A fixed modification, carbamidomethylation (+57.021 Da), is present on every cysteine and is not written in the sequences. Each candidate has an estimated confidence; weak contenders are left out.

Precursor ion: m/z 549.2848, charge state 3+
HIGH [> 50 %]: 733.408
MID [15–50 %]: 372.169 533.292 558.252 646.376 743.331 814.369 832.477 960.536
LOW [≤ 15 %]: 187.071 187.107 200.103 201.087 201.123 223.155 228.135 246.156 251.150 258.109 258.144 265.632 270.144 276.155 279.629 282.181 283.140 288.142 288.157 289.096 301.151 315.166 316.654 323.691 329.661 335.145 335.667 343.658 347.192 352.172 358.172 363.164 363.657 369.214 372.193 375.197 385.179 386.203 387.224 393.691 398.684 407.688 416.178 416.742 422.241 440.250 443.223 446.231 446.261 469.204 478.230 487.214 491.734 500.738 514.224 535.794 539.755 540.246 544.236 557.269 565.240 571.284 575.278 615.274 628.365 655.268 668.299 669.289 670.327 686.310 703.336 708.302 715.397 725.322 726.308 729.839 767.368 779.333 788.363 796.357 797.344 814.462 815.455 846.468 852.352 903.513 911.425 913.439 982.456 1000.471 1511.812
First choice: DGKDAAQGAVSLSVAEK (prob. 0.99)
Modified residues: none
Calculated mass: 1644.8319 Da
Precursor error: +0.4 ppm
Bonds covered: 13 of 16
Protein match: Prohibitin-like protein (CTHT_0041710, G0SAB8)
Protein positions: 319-335
Peaks accounted for: 187.071 internal DA; 187.107 internal VS; 200.103 internal AQ; 201.087 internal AE; 201.123 internal SL; 228.135 internal GAV; 258.109 internal DAA; 258.144 y2-H2O; 270.144 internal SLS-H2O; 276.155 y2; 279.629 b6²⁺; 283.140 b3-H2O; 288.157 internal SLS; 301.151 b3; 315.166 internal KDA; 323.691 y6²⁺; 335.145 b7-NH3²⁺; 343.658 b7²⁺; 347.192 y3; 363.164 b8-H2O²⁺; 363.657 b8-NH3²⁺; 372.169 b8²⁺; 386.203 internal KDAA; 387.224 internal VSLS; 398.684 b9-H2O²⁺; 407.688 b9²⁺; 416.178 b4; 416.742 y8²⁺; 446.261 y4; 469.204 b5-H2O; 487.214 b5; 491.734 b11-H2O²⁺; 500.738 b11²⁺; 533.292 y5; 535.794 y11-H2O²⁺; 540.246 b6-H2O; 558.252 b6; 628.365 y6-H2O; 646.376 y6; 668.299 b7-H2O; 669.289 b7-NH3; 686.310 b7; 715.397 y7-H2O; 725.322 b8-H2O; 726.308 b8-NH3; 733.408 y7; 743.331 b8; 796.357 b9-H2O; 797.344 b9-NH3; 814.369 b9; 814.462 y8-H2O; 815.455 y8-NH3; 832.477 y8; 903.513 y9; 913.439 b10; 960.536 y10; 982.456 b11-H2O; 1000.471 b11

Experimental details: The sample was sourced from Thermochaetoides thermophila. Mitochondrial complex I was purified from the thermophilic fungus Chaetomium thermophilum for a cryo-EM structure study. A single proteomic run checks the protein composition of the purified complex. Conditions of this sample: material: purified mitochondrial complex I. The digesting enzyme was trypsin. Spectra from Orbitrap Fusion Lumos, fragmentation method HCD.